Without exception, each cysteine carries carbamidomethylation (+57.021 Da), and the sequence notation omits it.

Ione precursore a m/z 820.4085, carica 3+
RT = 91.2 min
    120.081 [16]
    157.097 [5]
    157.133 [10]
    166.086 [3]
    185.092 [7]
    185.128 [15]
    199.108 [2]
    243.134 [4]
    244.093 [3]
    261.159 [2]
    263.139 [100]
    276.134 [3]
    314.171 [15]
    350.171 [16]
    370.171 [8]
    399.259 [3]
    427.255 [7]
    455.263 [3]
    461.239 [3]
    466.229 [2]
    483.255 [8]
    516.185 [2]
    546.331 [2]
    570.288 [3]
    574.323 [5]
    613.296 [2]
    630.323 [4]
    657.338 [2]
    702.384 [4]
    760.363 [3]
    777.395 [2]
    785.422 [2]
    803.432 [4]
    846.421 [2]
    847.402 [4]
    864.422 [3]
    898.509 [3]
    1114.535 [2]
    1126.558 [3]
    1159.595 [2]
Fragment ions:
y2	263.14
y3	350.17
imm(F)	120.08
b2	185.13
b3	314.17
a2	157.13
internal PTGN	370.17
internal PTGNI	483.26
b4	427.26
internal SP	185.09
b5	574.32
internal SP-CO	157.10
b7	803.43
b6	702.38
internal LE	243.13
internal PTGNIF	630.32
y1	166.09
y10	1126.56
internal NE	244.09
b8-H2O	898.51
a4	399.26
internal FQ	276.13
b10	1159.60
a5	546.33
internal LF	261.16
b7-H2O	785.42
internal PT	199.11
Potential peptides:
1. ALELFQTLNESSPTGNIFFSPF (99%)
Mods: none; Molecular formula: C115H167N25O35; Calculated mass: 2458.2056 Da; Matched intensity: 88%; Cleavages seen: 11 of 21; Protein match: Leukocyte elastase inhibitor A (Serpinb1a, Q9D154); Location: 12-33; Taxon: Mus musculus; Residues whose order the peaks leave open: A1-L2, L8-E10, P13-F19

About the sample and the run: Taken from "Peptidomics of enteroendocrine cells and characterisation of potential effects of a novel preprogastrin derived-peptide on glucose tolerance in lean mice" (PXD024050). This sample is of Mus musculus origin. Sample preparation did not include digestion with a protease. The instrument used was Q Exactive.